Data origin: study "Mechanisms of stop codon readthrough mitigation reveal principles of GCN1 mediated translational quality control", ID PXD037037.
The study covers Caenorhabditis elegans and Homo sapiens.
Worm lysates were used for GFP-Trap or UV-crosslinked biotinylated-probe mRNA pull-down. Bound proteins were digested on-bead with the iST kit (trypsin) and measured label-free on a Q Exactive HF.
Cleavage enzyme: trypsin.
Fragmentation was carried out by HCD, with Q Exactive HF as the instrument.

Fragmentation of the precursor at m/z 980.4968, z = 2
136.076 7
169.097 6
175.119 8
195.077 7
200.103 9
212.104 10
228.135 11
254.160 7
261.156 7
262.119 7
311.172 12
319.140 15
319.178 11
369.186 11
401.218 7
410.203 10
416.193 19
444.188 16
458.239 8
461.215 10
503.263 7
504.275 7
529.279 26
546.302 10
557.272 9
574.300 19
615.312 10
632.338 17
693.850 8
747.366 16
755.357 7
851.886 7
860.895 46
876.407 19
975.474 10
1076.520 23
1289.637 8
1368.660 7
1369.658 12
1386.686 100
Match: AAGFNLPNVTVEDQGK(+58.01)NK (confidence 75%)
Precursor neutral mass: 1958.979 Da
Labelled peaks: 200.103 (b3); 212.104 (int(PN)); 228.135 (int(NL)); 261.156 (y2); 262.119 (int(FN)); 311.172 (int(PNV)); 319.140 (int(GFN)); 444.188 (b5-NH3); 461.215 (b5); 504.275 (y4); 546.302 (a6); 557.272 (b6-NH3); 574.300 (b6); 615.312 (y5-NH3); 632.338 (y5); 693.850 (y12²⁺); 747.366 (y6); 876.407 (y7); 975.474 (y8); 1076.520 (y9); 1289.637 (y11); 1369.658 (y12-NH3); 1386.686 (y12)